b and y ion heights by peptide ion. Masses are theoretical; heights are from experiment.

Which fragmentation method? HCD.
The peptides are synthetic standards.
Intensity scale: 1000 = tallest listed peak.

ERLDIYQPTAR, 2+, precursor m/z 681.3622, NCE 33
175.1190,537 = y1
246.1561,63 = y2
286.1510,212 = b2
347.2037,27 = y3
368.1928,33 = y6²⁺
395.7083,18 = b6²⁺
399.2350,49 = b3
444.2565,415 = y4
459.7376,44 = b7²⁺
514.2620,800 = b4
572.3151,172 = y5
616.8409,1000 = y10²⁺
627.3461,209 = b5
735.3784,463 = y6
790.4094,198 = b6
848.4625,848 = y7
918.4680,522 = b7
963.4894,315 = y8
1076.5735,378 = y9
1116.5684,50 = b9
1187.6055,130 = b10

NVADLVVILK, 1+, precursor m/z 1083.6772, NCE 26
214.1186,31 = b2
260.1969,24 = y2
285.1557,16 = b3
373.2809,129 = y3
400.1827,109 = b4
472.3493,345 = y4
513.2667,364 = b5
571.4178,107 = y5
612.3351,830 = b6
684.5018,169 = y6
711.4036,1000 = b7
799.5287,61 = y7
824.4876,721 = b8
870.5659,53 = y8
937.5717,233 = b9

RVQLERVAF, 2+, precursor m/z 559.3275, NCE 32
166.0863,1000 = y1
237.1234,106 = y2
249.1634,7 = b4²⁺
256.1768,20 = b2
313.6847,23 = b5²⁺
336.1918,8 = y3
384.2354,56 = b3
391.7352,213 = b6²⁺
441.2694,46 = b7²⁺
476.7880,148 = b8²⁺
492.2929,128 = y4
497.3195,68 = b4
621.3355,22 = y5
626.3621,98 = b5
734.4196,35 = y6
862.4781,60 = y7
961.5466,80 = y8

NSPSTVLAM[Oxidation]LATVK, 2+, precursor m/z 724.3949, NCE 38
147.1128,785 = y1
202.0822,461 = b2
246.1812,327 = y2
299.1350,193 = b3
347.2289,566 = y3
418.2660,506 = y4
531.3501,355 = y5
623.8574,114 = y12²⁺
678.3855,361 = y6
749.4226,776 = y7
862.5067,1000 = y8
961.5751,281 = y9
1062.6228,312 = y10
1149.6548,340 = y11
1246.7075,134 = y12

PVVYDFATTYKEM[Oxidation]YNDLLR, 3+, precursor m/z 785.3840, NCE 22
175.1190,33 = y1
197.1284,640 = b2
288.2030,11 = y2
296.1969,289 = b3
397.2138,9 = y6²⁺
401.2871,46 = y3
459.2602,68 = b4
516.3140,11 = y4
574.2871,87 = b5
599.3002,33 = y9²⁺
630.3569,15 = y5
680.8319,28 = y10²⁺
707.8481,25 = b12²⁺
721.3555,37 = b6
731.3558,54 = y11²⁺
781.3658,38 = b13²⁺
781.8796,126 = y12²⁺
792.3926,41 = b7
817.3981,133 = y13²⁺
890.9324,196 = y14²⁺
893.4404,22 = b8
940.4557,30 = y7
948.4459,219 = y15²⁺
977.4324,31 = b16²⁺
994.4880,14 = b9
1029.9775,593 = y16²⁺
1069.4983,38 = y8
1079.5117,1000 = y17²⁺
1129.0459,133 = y18²⁺

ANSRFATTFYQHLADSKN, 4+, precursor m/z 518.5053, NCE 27
133.0608,252 = y1
186.0873,188 = b2
261.1557,60 = y2
273.1194,17 = b3
288.6481,19 = b5²⁺
324.1666,56 = b6²⁺
324.1716,56 = y6²⁺
348.1878,389 = y3
359.1771,56 = y9³⁺
374.6905,64 = b7²⁺
392.7010,133 = y7²⁺
408.1999,156 = y10³⁺
425.2143,22 = b8²⁺
429.2205,35 = b4
441.8824,82 = y11³⁺
456.7303,93 = y8²⁺
463.2147,119 = y4
498.7485,111 = b9²⁺
499.2440,63 = y13³⁺
534.2518,342 = y5
538.2620,859 = y9²⁺
548.2668,22 = y14³⁺
576.2889,146 = b5
600.3005,44 = y15³⁺
611.7962,1000 = y10²⁺
629.3112,874 = y16³⁺
646.9868,48 = b17³⁺
647.3260,592 = b6
647.3359,592 = y6
662.3200,778 = y11²⁺
667.3256,558 = y17³⁺
712.8389,250 = b12²⁺
712.8439,250 = y12²⁺
748.3624,269 = y13²⁺
748.3737,269 = b7
769.3810,39 = b13²⁺
784.3948,203 = y7
804.8995,26 = b14²⁺
849.4213,136 = b8
862.4130,31 = b15²⁺
912.4534,55 = y8
943.4632,39 = y16²⁺
1075.5167,58 = y9

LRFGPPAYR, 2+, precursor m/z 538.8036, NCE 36
175.1190,674 = y1
270.1924,240 = b2
286.1712,227 = b5²⁺
302.1661,113 = y5²⁺
334.6976,125 = b6²⁺
338.1823,46 = y2
370.2161,17 = b7²⁺
409.2194,53 = y3
417.2609,18 = b3
474.2823,205 = b4
482.2616,110 = y8²⁺
506.2722,149 = y4
571.3351,89 = b5
603.3250,325 = y5
660.3464,498 = y6
668.3879,17 = b6
739.4250,513 = b7
807.4148,1000 = y7
902.4883,181 = b8